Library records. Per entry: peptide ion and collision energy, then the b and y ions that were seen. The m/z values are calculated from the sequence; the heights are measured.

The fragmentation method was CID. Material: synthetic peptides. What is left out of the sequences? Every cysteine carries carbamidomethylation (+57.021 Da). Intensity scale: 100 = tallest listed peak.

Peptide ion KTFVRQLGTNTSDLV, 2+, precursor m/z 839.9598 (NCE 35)
346.197 (1) = y3; 377.218 (1) = b3; 433.229 (1) = y4; 437.269 (1) = b7^2; 465.780 (1) = b8^2
476.287 (1) = b4; 516.303 (1) = b9^2; 534.277 (1) = y5; 602.320 (1) = y11^2; 623.849 (6) = b11^2
632.388 (5) = b5; 648.320 (2) = y6; 651.854 (2) = y12^2; 667.365 (6) = b12^2; 724.878 (100) = b13^2
725.388 (100) = y13^2; 749.368 (2) = y7; 760.446 (7) = b6; 775.912 (4) = y14^2; 781.420 (70) = b14^2
806.389 (5) = y8; 873.531 (24) = b7; 919.473 (3) = y9; 930.552 (6) = b8; 1031.600 (5) = b9
1047.532 (2) = y10; 1145.643 (6) = b10; 1203.633 (5) = y11; 1246.690 (1) = b11; 1302.701 (2) = y12
1333.722 (1) = b12; 1448.749 (1) = b13; 1449.770 (4) = y13; 1550.817 (3) = y14; 1561.833 (1) = b14

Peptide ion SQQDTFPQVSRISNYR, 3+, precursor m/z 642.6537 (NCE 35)
216.098 (6) = b2; 270.132 (1) = y4^2; 338.182 (1) = y2; 344.156 (2) = b3; 404.725 (1) = y6^2
448.241 (2) = y7^2; 452.225 (1) = y3; 459.183 (2) = b4; 497.775 (1) = y8^2; 539.257 (1) = y4
560.231 (2) = b5; 561.804 (1) = y9^2; 610.331 (25) = y10^2; 637.810 (1) = b11^2; 652.341 (1) = y5
683.865 (14) = y11^2; 694.352 (1) = b12^2; 707.299 (2) = b6; 734.389 (16) = y12^2; 791.902 (35) = y13^2
794.889 (1) = b14^2; 804.352 (1) = b7; 855.932 (100) = y14^2; 876.421 (1) = b15^2; 895.474 (1) = y7
932.411 (1) = b8; 994.543 (1) = y8; 1031.479 (1) = b9; 1118.511 (1) = b10

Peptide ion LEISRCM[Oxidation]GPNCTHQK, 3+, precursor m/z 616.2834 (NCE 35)
243.134 (9) = b2; 257.143 (1) = y4^2; 275.171 (2) = y2; 300.179 (1) = b5^2; 337.158 (1) = y5^2
356.218 (1) = b3; 380.195 (1) = b6^2; 394.179 (1) = y6^2; 412.230 (2) = y3; 442.706 (2) = y7^2
443.250 (2) = b4; 453.712 (2) = b7^2; 471.217 (4) = y8^2; 482.223 (2) = b8^2; 513.278 (3) = y4
530.749 (6) = b9^2; 544.734 (2) = y9^2; 587.771 (6) = b10^2; 599.351 (8) = b5; 624.750 (1) = y10^2
667.786 (1) = b11^2; 673.309 (6) = y5; 702.800 (6) = y11^2; 718.310 (1) = b12^2; 746.316 (19) = y12^2
759.382 (2) = b6; 786.839 (9) = b13^2; 787.352 (9) = y6; 802.858 (100) = y13^2; 850.869 (8) = b14^2
867.379 (10) = y14^2; 884.404 (2) = y7; 906.417 (2) = b7; 941.426 (2) = y8; 963.439 (2) = b8
1060.491 (1) = b9; 1088.461 (1) = y9; 1248.492 (1) = y10; 1334.565 (1) = b11; 1435.613 (1) = b12

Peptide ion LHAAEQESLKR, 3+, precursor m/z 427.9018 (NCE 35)
126.079 (1) = b2^2; 175.119 (1) = y1; 208.653 (1) = y3^2; 251.150 (26) = b2; 252.169 (7) = y4^2
261.637 (1) = b5^2; 303.214 (2) = y2; 316.690 (1) = y5^2; 322.187 (4) = b3; 325.666 (1) = b6^2
380.719 (3) = y6^2; 390.188 (45) = b7^2; 393.224 (2) = b4; 416.298 (38) = y3; 445.241 (2) = y7^2
480.759 (12) = y8^2; 503.330 (5) = y4; 516.278 (100) = y9^2; 522.267 (3) = b5; 554.293 (1) = b10^2
584.807 (5) = y10^2; 632.373 (2) = y5; 650.326 (1) = b6; 760.431 (1) = y6; 779.368 (1) = b7
866.400 (1) = b8; 889.474 (1) = y7; 960.511 (1) = y8; 979.484 (1) = b9; 1031.548 (1) = y9
1107.579 (1) = b10

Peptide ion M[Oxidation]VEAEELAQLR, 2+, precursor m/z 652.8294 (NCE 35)
247.111 (33) = b2; 288.203 (36) = y2; 365.216 (1) = y6^2; 376.154 (45) = b3; 416.262 (75) = y3
447.191 (25) = b4; 465.256 (1) = y8^2; 487.299 (100) = y4; 529.777 (1) = y9^2; 576.233 (29) = b5
579.312 (1) = y10^2; 600.383 (43) = y5; 705.276 (23) = b6; 729.425 (62) = y6; 818.360 (48) = b7
858.468 (61) = y7; 889.397 (51) = b8; 929.505 (86) = y8; 1017.456 (31) = b9; 1058.548 (92) = y9
1130.540 (22) = b10; 1157.616 (3) = y10

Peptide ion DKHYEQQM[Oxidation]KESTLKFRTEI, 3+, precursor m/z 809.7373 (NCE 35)
244.129 (3) = b2; 261.145 (2) = y2; 337.151 (1) = b5^2; 362.192 (2) = y3; 381.188 (2) = b3
397.232 (1) = y6^2; 401.180 (3) = b6^2; 453.774 (2) = y7^2; 465.209 (1) = b7^2; 504.298 (5) = y8^2
518.293 (12) = y4; 544.251 (10) = b4; 547.814 (18) = y9^2; 612.335 (10) = y10^2; 665.362 (40) = y5
667.296 (16) = b10^2; 673.294 (18) = b5; 676.383 (12) = y11^2; 710.812 (17) = b11^2; 761.336 (19) = b12^2
793.457 (47) = y6; 801.353 (49) = b6; 817.878 (8) = b13^2; 881.925 (24) = b14^2; 906.541 (14) = y7
929.411 (5) = b7; 942.480 (28) = y15^2; 955.459 (4) = b15^2; 1007.588 (13) = y8; 1024.012 (100) = y16^2
1033.510 (7) = b16^2; 1076.447 (4) = b8; 1084.034 (14) = b17^2; 1092.541 (53) = y17^2; 1094.620 (20) = y9
1156.589 (1) = y18^2; 1204.542 (2) = b9; 1223.663 (11) = y10; 1333.584 (2) = b10; 1351.758 (3) = y11

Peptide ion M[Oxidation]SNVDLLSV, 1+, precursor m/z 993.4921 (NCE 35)
318.202 (1) = y3; 349.118 (2) = b3; 431.286 (1) = y4; 448.186 (8) = b4; 546.313 (3) = y5
563.213 (10) = b5; 645.382 (2) = y6; 676.297 (27) = b6; 759.425 (2) = y7; 789.381 (100) = b7
846.457 (1) = y8; 876.413 (45) = b8

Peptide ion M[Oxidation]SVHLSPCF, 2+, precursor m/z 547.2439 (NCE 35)
166.086 (5) = y1; 235.075 (1) = b2; 236.105 (1) = b4^2; 326.117 (7) = y2; 334.143 (1) = b3
336.163 (1) = b6^2; 384.689 (4) = b7^2; 423.170 (95) = y3; 430.210 (1) = y7^2; 464.704 (90) = b8^2
471.202 (3) = b4; 473.726 (4) = y8^2; 510.202 (9) = y4; 584.286 (10) = b5; 623.286 (2) = y5
671.318 (100) = b6; 760.345 (1) = y6; 768.371 (5) = b7; 859.413 (1) = y7; 928.402 (20) = b8
946.445 (1) = y8